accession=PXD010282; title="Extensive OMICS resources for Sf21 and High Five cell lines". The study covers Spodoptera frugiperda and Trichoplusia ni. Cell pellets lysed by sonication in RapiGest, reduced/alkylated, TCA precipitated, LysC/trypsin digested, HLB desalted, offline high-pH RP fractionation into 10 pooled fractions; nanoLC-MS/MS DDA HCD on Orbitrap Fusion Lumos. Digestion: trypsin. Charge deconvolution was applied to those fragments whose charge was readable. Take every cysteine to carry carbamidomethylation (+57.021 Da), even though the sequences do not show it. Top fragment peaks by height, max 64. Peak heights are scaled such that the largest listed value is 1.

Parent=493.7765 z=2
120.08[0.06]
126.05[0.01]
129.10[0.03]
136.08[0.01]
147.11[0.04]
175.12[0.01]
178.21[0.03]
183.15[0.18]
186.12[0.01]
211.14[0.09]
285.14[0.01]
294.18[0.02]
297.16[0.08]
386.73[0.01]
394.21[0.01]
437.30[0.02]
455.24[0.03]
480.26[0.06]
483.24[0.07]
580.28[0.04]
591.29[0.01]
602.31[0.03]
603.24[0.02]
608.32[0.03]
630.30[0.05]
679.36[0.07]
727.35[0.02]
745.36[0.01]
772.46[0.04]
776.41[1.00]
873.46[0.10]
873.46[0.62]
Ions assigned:
147.11  y1+ +K
294.18  y2+ +F
480.26  y3+ +W
608.32  y4+ +Q
679.36  y5+ +A
776.41  y6+ +P
873.46  y7+ +P
211.14  b2+ +LP
129.10  y1-H2O+
591.29  y4-NH3+
183.15  a2+
297.16  internal PAQ
394.21  internal PPAQ
483.24  internal PAQW
580.28  internal PPAQW
630.30  internal PAQWF
727.35  internal PPAQWF
120.08  imm(F)
Top candidate: LPPAQWFK, 99%
Mods: none
Precursor error: -0.1 ppm
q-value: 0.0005
Precursor neutral mass: 985.538 Da
Order taken from the database: none